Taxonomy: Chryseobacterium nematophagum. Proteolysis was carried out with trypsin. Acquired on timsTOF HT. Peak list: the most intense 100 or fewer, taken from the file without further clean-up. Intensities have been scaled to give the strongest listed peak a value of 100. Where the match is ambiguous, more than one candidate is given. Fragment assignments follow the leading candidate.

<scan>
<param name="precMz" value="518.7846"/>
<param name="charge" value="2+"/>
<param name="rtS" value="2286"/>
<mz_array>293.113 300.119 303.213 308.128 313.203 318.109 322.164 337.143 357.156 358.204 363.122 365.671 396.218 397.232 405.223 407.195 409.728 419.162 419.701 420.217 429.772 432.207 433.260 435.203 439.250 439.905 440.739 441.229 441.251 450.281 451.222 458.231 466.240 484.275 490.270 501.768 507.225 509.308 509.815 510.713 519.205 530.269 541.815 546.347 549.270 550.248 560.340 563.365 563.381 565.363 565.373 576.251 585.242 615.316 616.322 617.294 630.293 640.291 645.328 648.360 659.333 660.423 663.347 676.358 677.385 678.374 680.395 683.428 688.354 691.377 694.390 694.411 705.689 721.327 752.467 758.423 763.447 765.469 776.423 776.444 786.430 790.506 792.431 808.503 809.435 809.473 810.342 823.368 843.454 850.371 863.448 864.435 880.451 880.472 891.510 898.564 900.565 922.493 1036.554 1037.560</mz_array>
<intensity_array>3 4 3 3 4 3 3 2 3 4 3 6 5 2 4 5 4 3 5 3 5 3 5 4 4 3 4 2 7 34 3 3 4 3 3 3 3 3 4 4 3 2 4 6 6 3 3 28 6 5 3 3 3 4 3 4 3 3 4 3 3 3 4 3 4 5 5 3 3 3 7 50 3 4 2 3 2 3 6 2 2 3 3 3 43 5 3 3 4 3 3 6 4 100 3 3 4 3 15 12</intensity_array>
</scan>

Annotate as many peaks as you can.
880.472 = y7, 694.411 = y5, 809.435 = y6, 450.281 = y3, 563.365 = y4, 1036.554 = precursor, 1037.560 = precursor isotope, 546.347 = y4-17, 433.260 = y3-17, 396.218 = y6-18^2, 405.223 = y6^2, 677.385 = y5-17, 440.739 = y7^2, 507.225 = internal DMLF, 490.270 = y8^2, 863.448 = y7-17, 318.109 = internal ADM, 303.213 = y2

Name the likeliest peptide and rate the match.
1. GVADMLFKR, probability 99%

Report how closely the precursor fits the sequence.
+1.1 ppm, based on a calculated m/z of 518.7840.

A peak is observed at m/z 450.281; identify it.
The m/z 450.281 peak is y3, meaning the last 3 residues (FKR), charge 1+.

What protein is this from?
Peptidyl-prolyl cis-trans isomerase (D1631_15770, A0A3M7TJ13), residues 2 to 10.

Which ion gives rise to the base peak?
The peak at m/z 880.472 is y7: the last 7 residues (ADMLFKR), charge 1+.